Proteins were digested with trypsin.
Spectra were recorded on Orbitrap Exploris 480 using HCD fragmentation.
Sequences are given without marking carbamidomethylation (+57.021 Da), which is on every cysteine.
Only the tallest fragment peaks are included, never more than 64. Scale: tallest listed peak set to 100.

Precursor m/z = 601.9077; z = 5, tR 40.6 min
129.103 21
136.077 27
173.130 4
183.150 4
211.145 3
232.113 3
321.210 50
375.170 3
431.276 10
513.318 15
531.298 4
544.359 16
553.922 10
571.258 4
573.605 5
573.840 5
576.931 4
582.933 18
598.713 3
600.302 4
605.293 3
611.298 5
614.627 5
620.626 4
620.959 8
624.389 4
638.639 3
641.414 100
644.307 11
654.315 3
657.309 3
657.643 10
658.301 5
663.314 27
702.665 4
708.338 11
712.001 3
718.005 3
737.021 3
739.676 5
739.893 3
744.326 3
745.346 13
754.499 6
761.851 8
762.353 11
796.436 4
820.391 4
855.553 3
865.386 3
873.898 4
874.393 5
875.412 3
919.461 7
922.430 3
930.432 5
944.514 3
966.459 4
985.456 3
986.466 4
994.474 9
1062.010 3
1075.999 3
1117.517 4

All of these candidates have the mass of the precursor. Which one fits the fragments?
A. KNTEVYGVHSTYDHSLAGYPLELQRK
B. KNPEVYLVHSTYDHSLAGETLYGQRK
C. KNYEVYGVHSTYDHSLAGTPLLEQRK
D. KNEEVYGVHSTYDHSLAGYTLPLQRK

Pick D, KNEEVYGVHSTYDHSLAGYTLPLQRK.

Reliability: high, 99%
Peak assignments: y1-H2O (129.10), imm(Y) (136.08), int LP-CO (183.15), int LP (211.15), y5^2 (321.21), y3 (431.28), y4 (544.36), b14^3 (553.92), y10^2 (573.84), b15^3 (582.93), b5 (600.30), b16^3 (620.63), b16^3+i (620.96), y5-NH3 (624.39), y5 (641.41), b17^3 (644.31), b18^3 (663.31), y6 (754.50), b13^2 (761.85), b13^2+i (762.35), b7 (820.39), y7 (855.55), b15-NH3^2 (865.39), b15^2 (873.90), b15^2+i (874.39), b8 (919.46), b16^2 (930.43), b18-H2O^2 (985.46), b18^2 (994.47), b19^2 (1076.00), b20-H2O^2 (1117.52)